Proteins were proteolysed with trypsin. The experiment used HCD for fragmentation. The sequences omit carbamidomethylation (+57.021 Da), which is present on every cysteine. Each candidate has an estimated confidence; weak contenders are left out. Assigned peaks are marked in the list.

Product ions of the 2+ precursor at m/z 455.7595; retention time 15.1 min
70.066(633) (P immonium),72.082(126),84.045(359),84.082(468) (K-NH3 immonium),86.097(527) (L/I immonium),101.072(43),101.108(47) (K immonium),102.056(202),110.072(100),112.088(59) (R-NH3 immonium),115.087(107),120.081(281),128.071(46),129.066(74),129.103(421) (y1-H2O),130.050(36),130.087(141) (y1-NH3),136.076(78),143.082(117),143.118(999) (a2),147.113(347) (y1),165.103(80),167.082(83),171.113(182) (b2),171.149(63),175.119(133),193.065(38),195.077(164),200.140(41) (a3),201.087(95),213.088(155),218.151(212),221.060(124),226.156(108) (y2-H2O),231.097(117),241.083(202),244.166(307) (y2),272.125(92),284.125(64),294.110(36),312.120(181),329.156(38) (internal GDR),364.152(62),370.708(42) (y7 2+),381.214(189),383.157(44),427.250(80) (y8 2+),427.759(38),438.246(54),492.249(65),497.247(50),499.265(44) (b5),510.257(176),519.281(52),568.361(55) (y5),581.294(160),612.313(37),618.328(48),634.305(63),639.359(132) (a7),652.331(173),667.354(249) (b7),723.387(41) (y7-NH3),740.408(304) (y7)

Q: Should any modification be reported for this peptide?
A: No reportable modification.

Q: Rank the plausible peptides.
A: GLGDRPAPK
Certainty: almost certain
Alternative assignments: none
Apparently also in the isolation window: EEAAEYAK, 2+, precursor 455.71. Ions: y2 218.151, y3 381.214, y4 510.257, y5 581.294, y6 652.331